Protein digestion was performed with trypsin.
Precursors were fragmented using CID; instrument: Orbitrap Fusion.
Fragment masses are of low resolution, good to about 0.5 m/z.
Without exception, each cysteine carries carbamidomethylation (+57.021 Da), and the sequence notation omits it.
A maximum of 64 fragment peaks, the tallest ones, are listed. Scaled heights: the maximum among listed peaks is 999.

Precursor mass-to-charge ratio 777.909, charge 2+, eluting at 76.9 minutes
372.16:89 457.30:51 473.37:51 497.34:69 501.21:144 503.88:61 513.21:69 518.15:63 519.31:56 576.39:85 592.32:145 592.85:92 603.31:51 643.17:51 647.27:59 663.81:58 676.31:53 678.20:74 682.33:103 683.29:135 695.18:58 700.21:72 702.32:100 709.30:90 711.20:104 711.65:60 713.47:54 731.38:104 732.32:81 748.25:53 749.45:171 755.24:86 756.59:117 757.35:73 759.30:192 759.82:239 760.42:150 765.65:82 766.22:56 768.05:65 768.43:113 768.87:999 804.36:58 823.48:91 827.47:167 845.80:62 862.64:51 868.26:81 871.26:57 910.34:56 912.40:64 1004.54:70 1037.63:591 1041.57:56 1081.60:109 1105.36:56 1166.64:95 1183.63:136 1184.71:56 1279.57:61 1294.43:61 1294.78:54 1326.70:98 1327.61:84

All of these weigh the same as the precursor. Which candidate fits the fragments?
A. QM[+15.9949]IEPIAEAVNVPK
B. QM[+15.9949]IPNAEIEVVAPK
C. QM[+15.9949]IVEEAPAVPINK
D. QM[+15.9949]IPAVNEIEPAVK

QM[+15.9949]IEPIAEAVNVPK (A). Ion matches (b and y): 9 for A, 5 for B, 4 for C and 3 for D.

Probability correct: 0.99
Peak identities:
| m/z | ion |
|---|---|
| 457.30 | y4 |
| 756.59 | y7 |
| 827.47 | y8 |
| 1037.63 | y10 |
| 1166.64 | y11 |
| 518.15 | b4 |
| 372.16 | b3-NH3 |
| 501.21 | b4-NH3 |
| 711.20 | b6-NH3 |
| 910.34 | b8-H2O |
| 1081.60 | b10-NH3 |
| 1294.78 | b12-NH3 |
| 768.87 | p-H2O++ |